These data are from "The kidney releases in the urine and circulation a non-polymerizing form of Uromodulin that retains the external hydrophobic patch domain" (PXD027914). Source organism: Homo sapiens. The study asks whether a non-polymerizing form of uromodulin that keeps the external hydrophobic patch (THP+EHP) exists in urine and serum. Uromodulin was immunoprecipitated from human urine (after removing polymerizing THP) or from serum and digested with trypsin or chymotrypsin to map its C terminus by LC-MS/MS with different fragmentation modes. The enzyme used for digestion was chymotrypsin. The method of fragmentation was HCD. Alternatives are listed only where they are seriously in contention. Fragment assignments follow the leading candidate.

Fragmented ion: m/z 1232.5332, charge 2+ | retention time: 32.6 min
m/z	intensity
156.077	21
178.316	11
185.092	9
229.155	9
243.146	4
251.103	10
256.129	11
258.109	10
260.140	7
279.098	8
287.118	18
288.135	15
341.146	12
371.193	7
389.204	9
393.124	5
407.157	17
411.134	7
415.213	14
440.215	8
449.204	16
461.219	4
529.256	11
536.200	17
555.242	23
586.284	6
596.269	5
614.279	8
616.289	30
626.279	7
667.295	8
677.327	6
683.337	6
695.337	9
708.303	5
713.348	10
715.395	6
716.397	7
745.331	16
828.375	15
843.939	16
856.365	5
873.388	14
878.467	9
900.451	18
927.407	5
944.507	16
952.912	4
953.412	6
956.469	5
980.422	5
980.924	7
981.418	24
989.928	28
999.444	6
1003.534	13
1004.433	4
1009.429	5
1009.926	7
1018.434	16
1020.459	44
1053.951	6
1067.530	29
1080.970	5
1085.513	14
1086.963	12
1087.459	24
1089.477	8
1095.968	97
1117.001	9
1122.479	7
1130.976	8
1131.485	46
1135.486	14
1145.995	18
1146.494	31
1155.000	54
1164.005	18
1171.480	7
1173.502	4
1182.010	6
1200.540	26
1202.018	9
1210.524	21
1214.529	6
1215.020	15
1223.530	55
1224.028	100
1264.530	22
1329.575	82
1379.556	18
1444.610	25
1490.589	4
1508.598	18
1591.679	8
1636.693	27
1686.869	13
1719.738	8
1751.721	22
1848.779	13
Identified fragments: 156.08 (y(1) +H), 287.12 (y(2) +M), 415.21 (y(3) +K), 529.26 (y(4) +N), 616.29 (y(5) +S), 745.33 (y(6) +E), 873.39 (y(7) +Q), 1020.46 (y(8) +F), 1135.49 (y(9) +D), 1264.53 (y(10) +E), 1379.56 (y(11) +D), 1508.60 (y(12) +E), 1636.69 (y(13) +K), 1751.72 (y(14) +D), 989.93 (y(16)(2+) +QV), 1095.97 (y(18)(2+) +PD), 1131.49 (y(19)(2+) +A), 1182.01 (y(20)(2+) +T), 371.19 (b(4)), 614.28 (b(6) +DQ), 713.35 (b(7) +V), 828.38 (b(8) +D), 956.47 (b(9) +K), 1085.51 (b(10) +E), 1200.54 (b(11) +D), 1329.58 (b(12) +E), 1444.61 (b(13) +D), 1591.68 (b(14) +F), 1719.74 (b(15) +Q), 1848.78 (b(16) +E), 1089.48 (b(19)(2+) +SNK), 1155.00 (b(20)(2+) +M), 856.37 (y(7)-17), 1490.59 (y(12)-18), 980.92 (y(16)-18(2+)), 981.42 (y(16)-17(2+)), 1086.96 (y(18)-18(2+)), 1087.46 (y(18)-17(2+)), 1122.48 (y(19)-18(2+)), 1173.50 (y(20)-17(2+)), 185.09 (b(2)-18), 256.13 (b(3)-18), 596.27 (b(6)-18), 695.34 (b(7)-18), 1080.97 (b(19)-17(2+)), 1146.00 (b(20)-18(2+)), 1146.49 (b(20)-17(2+)), 586.28 (a(6)), 1223.53 (prec-18(2+)), 1224.03 (prec-17(2+)), 243.15 (NK internal), 258.11 (QE internal), 341.15 (PDQ internal), 440.22 (PDQV internal), 461.22 (SNKM internal), 555.24 (PDQVD internal), 683.34 (PDQVDK internal)
Sequence: TTAPDQVDKEDEDFQESNKMH, secure
Modified residues: none | Chemical formula: C101H154N28O42S | Share of listed intensity explained: 72% | Bond coverage: 20 of 20 | Protein: Ceruloplasmin (CP, P00450) | Residues: 601-621 | Order not fixed by the main ion series: none